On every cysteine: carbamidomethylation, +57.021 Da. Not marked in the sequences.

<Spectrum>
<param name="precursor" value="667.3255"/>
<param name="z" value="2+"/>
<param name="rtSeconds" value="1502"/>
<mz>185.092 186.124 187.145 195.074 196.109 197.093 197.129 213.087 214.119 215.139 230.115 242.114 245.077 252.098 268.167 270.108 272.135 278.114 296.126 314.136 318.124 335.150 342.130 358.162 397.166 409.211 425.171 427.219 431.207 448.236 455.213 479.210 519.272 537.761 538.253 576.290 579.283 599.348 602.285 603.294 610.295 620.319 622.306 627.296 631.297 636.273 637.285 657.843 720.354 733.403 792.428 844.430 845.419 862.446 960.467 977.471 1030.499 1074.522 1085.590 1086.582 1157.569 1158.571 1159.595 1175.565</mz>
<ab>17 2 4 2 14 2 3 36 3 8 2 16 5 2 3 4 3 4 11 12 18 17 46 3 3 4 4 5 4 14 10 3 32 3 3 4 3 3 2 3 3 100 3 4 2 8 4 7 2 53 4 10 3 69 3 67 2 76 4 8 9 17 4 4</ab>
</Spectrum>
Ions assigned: 620.319 is y5+, 1074.522 is y9+, 862.446 is y7+, 977.471 is y8+, 733.403 is y6+, 342.130 is int(PDE), 213.087 is int(PD), 519.272 is y4+, 318.124 is y2-NH3+, 335.150 is y2+, 185.092 is int(PD-CO), 242.114 is b3-H2O+, 448.236 is y3+, 314.136 is int(TPD), 296.126 is int(TPD-H2O), 455.213 is int(PDEI), 844.430 is y7-H2O+, 1157.569 is y10-H2O+, 215.139 is int(IT), 245.077 is int(DE), 1175.565 is y10+, 431.207 is y3-NH3+, 187.145 is int(IT-CO), 627.296 is int(PDEITA), 197.129 is int(IT-H2O), 845.419 is y7-NH3+, 603.294 is y5-NH3+, 358.162 is int(DEI), 579.283 is y10-H2O++, 537.761 is y9++
Likeliest peptide: GTTPDEITAICR, confident, 99%
Chemical formula: C54H92N16O21S; Precursor error: +1.6 ppm; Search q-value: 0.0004; Specificity: one end was not made by the enzyme; Order taken from the database: G1-T2, C11-R12

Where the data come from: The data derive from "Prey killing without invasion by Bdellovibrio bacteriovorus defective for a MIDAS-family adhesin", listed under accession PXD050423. Proteomics of empty E. coli prey bdelloplasts left after predation by a Bdellovibrio bacteriovorus mutant lacking the MIDAS adhesin gene bd0875. The aim was to show that predator proteins secreted during failed invasion remain in the dead prey. A single enriched sample was analysed. Experimental condition: organism: Escherichia coli prey with Bdellovibrio bacteriovorus predator; strain: B. bacteriovorus HD100 Δbd0875 on E. coli S17-1; material: empty bdelloplasts enriched by Percoll gradient; genotype: predator deletion of bd0875 (MIDAS adhesin). The peptides result from digestion with trypsin. Fragmentation was carried out by HCD, with Q Exactive as the instrument.